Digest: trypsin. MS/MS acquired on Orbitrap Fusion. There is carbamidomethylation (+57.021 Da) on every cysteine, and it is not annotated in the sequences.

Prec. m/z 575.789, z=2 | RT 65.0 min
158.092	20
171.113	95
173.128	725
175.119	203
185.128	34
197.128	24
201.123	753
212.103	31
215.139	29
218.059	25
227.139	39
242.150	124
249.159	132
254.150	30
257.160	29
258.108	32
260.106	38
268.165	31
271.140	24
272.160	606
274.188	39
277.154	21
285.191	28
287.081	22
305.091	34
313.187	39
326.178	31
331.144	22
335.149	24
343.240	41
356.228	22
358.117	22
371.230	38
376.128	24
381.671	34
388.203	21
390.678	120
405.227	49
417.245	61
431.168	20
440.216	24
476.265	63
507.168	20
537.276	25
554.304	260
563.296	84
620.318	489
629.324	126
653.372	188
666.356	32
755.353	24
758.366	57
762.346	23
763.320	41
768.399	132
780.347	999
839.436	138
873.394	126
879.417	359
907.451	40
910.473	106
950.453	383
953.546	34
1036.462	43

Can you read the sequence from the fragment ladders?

At charge 2+, a precursor m/z of 575.789 gives a neutral mass of 1149.563 Da.

y ions, from the C-terminus, starting at water plus a proton (19.018):
y1 175.119: +156.101 = R
y2 274.188: +99.069 = V
y3 405.227: +131.039 = M
y4 476.265: +71.038 = A
y5 563.296: +87.031 = S
y6 620.318: +57.022 = G
y7 780.347: +160.029 = C(+57.02)
y8 879.417: +99.070 = V
y9 950.453: +71.036 = A
Taking the last y ion from MH+ leaves 200.12 = possibly L/I + S, or T + V

We read the b series from the N-terminus, starting from a proton (1.007):
b2 201.123: +200.116 = possibly L/I + S, or T + V
b3 272.160: +71.037 = A
b4 371.230: +99.070 = V

Reading, N- to C-terminus: <gap 200.116>AVCGSAMVR (unresolved stretches are given as masses).

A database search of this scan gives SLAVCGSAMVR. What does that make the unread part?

200.116: SL, 200.116 by calculation
Whole peptide: calculated 1149.563 Da, measured 1149.563.

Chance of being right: 99%
Assignments:
175.12,y1
274.19,y2
405.23,y3
476.27,y4
563.30,y5
620.32,y6
780.35,y7
390.68,y7++
879.42,y8
440.22,y8++
950.45,y9
201.12,b2
272.16,b3
371.23,b4
158.09,y1-NH3
257.16,y2-NH3
388.20,y3-NH3
763.32,y7-NH3
381.67,y7-H2O++
254.15,b3-H2O
173.13,a2
171.11,internal-AV
185.13,internal-LA
218.06,internal-CG
260.11,internal-VC
287.08,internal-CGS-H2O
305.09,internal-CGS
331.14,internal-AVC
376.13,internal-CGSA
Probably mixed in: AGLAADVPNPAR, 2+, precursor 576.31. Ions: b3 242.15, b4 313.19, y5 554.30, y6 653.37, y7 768.40, y8 839.44, y9 910.47